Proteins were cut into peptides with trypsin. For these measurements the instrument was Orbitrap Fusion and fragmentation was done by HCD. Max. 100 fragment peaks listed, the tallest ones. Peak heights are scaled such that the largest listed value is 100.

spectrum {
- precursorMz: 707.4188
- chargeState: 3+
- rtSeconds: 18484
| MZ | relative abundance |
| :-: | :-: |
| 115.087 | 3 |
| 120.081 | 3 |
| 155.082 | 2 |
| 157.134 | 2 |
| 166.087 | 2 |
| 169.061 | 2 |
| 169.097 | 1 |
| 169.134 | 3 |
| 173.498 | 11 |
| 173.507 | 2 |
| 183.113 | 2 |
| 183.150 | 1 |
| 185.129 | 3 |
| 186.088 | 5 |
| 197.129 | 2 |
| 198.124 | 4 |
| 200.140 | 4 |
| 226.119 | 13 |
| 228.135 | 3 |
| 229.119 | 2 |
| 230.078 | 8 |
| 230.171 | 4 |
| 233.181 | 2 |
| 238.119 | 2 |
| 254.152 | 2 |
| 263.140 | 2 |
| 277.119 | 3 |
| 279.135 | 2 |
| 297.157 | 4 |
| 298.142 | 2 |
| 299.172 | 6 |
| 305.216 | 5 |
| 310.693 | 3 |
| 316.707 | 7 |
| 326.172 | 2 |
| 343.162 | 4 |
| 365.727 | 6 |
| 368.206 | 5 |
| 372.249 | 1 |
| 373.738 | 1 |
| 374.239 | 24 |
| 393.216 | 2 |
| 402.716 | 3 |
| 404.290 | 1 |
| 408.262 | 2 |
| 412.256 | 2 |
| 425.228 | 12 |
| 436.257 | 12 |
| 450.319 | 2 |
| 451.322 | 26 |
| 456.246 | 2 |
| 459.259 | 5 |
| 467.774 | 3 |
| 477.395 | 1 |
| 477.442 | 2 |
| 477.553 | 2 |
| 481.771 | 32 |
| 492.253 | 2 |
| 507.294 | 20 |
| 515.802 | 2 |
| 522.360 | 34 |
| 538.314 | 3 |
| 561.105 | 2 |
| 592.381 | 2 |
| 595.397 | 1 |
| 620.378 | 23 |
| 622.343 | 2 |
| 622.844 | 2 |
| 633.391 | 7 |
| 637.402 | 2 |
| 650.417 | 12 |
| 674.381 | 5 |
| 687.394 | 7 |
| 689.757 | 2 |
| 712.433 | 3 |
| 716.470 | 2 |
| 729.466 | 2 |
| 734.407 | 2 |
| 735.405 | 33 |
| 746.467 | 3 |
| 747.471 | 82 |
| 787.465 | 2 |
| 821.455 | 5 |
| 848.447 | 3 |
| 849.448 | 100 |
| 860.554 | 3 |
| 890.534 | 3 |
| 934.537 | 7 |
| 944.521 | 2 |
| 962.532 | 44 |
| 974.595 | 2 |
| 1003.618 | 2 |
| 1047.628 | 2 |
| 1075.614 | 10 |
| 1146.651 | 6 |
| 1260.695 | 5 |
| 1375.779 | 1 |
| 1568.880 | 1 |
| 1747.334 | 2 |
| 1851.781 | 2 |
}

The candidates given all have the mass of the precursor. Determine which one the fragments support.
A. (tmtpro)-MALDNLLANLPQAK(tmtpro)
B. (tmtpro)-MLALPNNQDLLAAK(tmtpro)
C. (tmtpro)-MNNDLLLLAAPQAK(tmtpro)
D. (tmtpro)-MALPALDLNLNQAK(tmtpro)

Option A: (tmtpro)-MALDNLLANLPQAK(tmtpro). How many b and y ions does each candidate match? 16 for A, 4 for B, 6 for C and 6 for D.

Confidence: 0.99
Identified fragments:
- 849.448: b5
- 747.471: y4
- 962.532: b6
- 522.360: y2
- 735.405: b4
- 451.322: y1
- 374.239: y4^2
- 620.378: b3
- 507.294: b2
- 226.119: int(PQ)
- 436.257: b1
- 650.417: y3
- 1075.614: b7
- 230.078: int(DN)
- 934.537: a6
- 633.391: y3-NH3
- 1146.651: b8
- 365.727: y4-NH3^2
- 299.172: int(LAN)
- 305.216: whole tag
- 186.088: int(AN)
- 1260.695: b9
- 821.455: a5
- 343.162: int(LDN)
- 200.140: int(NL-CO)
- 198.124: int(PQ-CO)
- 297.157: int(PQA)
- 228.135: int(NL)
- 185.129: int(AL)
- 860.554: y5
- 408.262: a1
- 944.521: b6-H2O
- 592.381: a3
- 229.119: int(LD)
- 974.595: y6
- 157.134: int(AL-CO)
- 412.256: int(NLLA)
- 456.246: int(LDNL)
- 1047.628: a7